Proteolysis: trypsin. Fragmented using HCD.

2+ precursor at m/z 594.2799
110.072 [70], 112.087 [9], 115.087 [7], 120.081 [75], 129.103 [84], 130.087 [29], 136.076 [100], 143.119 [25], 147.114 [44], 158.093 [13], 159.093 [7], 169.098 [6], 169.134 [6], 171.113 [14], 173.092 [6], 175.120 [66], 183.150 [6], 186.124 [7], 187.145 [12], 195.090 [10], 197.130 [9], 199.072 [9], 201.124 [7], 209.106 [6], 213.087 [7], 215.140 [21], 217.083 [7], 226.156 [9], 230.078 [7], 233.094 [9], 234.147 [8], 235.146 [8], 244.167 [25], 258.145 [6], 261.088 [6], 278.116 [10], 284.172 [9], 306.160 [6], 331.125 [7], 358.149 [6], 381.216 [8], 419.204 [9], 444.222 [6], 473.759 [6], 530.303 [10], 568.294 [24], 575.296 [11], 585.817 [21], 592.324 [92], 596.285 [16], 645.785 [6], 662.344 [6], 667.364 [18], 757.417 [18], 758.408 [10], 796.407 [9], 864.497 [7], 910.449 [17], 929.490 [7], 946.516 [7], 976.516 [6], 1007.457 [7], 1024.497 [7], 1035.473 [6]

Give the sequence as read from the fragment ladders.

The neutral mass calculated from the precursor m/z 594.2799 and charge 2+ is 1186.545 Da.

y ladder (C-terminus first), start = water + proton (19.018):
y1 175.120: +156.102 = R
y2 306.160: +131.040 = M
y4 568.294: +262.134 = maybe V + Y; order not shown
y5 667.364: +99.070 = V
y6 796.407: +129.043 = E
y7 910.449: +114.042 = N
y8 1024.497: +114.048 = N
Subtracting the last y ion from MH+: 163.06 = Y

Putting the steps together: YNNEV{262.134}MR. This is not a full sequence.

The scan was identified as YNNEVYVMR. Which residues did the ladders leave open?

262.134: YV, 262.132 by calculation
The peptide's calculated mass is 1186.544 Da.

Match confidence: 99%
Labelled peaks: 112.087 Imm-R-NH3 | 136.076 Imm-Y | 158.093 y1-NH3+ | 175.120 y1+ | 261.088 b2-NH3+ | 278.116 b2+ | 306.160 y2+ | 568.294 y4+ | 667.364 y5+ | 796.407 y6+ | 910.449 y7+ | 1024.497 y8+